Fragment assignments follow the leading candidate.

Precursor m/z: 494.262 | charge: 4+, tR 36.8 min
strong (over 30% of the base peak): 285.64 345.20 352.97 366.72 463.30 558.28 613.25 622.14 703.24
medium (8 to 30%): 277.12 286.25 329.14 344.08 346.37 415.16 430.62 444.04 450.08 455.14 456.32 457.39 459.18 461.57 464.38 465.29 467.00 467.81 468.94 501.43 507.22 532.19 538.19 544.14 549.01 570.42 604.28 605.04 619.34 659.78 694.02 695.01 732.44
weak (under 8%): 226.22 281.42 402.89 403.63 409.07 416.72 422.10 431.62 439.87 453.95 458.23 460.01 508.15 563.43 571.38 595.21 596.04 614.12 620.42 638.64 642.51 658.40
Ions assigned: {"y3 +GLR": 345.20, "y5 +PQ": 570.42, "y5++": 285.64, "y9++": 507.22, "y10++ +T": 558.28, "y11++ +Q": 622.14, "b5": 619.34, "b6 +L": 732.44, "b6++": 366.72, "b11++": 659.78, "b12++ +S": 703.24, "y4-NH3": 456.32, "y5 M+1": 571.38, "b5 M+1": 620.42}
Assignment: C[+57.0215]KIC[+57.0215]GLQTKVESPQGLR, probability 99%
Modifications: carbamidomethylation on C1 and carbamidomethylation on C4
Elemental formula: C82H144N26O26S2
Calculated monoisotopic mass: 1973.0187 Da
Explained intensity: 43%
Bonds covered: 7 of 16
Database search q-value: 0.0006
Protein's organism: Gallus gallus
Order not shown by the fragments: C1-G5, K9-E11, P13-Q14, G15-R17

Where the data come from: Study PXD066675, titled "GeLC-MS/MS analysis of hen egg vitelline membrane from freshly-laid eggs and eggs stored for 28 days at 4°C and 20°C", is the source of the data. Material from Gallus gallus was analysed. Sample conditions: strain: Lohmann Tradition laying hens; material: egg vitelline membrane; time: 28 days storage; treatment: storage at 4 °C. Digest: trypsin. Recorded on LTQ Orbitrap Velos. MS2 resolution: low (0.5 m/z tolerance).